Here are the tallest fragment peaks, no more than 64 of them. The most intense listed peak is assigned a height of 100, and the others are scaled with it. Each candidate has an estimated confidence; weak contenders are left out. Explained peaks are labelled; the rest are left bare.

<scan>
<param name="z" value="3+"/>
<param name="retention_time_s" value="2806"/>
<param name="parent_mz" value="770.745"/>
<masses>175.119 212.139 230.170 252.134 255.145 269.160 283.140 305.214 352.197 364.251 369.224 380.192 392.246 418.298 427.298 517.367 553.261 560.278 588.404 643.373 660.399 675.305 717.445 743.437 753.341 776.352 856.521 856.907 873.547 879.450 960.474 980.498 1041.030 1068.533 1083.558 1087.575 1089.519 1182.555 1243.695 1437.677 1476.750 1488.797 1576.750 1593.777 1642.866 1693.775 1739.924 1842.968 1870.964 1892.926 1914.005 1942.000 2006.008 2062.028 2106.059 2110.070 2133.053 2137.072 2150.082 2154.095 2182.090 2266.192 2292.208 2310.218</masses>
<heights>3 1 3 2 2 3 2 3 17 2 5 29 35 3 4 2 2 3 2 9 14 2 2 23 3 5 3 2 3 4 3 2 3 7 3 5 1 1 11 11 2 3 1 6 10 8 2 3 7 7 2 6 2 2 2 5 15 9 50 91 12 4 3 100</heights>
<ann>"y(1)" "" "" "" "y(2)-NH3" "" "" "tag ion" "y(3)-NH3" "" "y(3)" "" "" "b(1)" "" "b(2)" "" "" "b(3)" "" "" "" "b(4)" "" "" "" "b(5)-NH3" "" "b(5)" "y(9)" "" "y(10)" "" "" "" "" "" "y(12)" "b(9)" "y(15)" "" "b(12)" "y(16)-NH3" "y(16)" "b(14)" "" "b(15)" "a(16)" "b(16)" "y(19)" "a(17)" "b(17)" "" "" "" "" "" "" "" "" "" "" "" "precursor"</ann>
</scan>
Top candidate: [+304.2071]-IVAERPGTN[+0.9840]STGPGPMAPPR (near certain)
Mods: a TMTpro tag on the N-terminus and deamidation on N9; Share of listed intensity explained: 38%; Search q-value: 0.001; Observed mass: 2309.213 Da; Stretches of unproven order: P6-T8, P13-G14

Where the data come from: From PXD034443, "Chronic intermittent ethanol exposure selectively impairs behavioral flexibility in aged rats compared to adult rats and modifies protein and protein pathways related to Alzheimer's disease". Sample species: Rattus norvegicus. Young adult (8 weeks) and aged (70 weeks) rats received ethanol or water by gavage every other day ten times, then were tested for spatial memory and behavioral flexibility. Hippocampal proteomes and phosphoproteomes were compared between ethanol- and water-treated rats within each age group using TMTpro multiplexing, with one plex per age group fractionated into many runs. Experimental condition: material: hippocampus; time: young adult (8 weeks old at start); tmt mix: ethanol gavage and water gavage rats; fraction: 24. Proteins were subjected to digestion with trypsin. Mass spectrometer used: Q Exactive HF.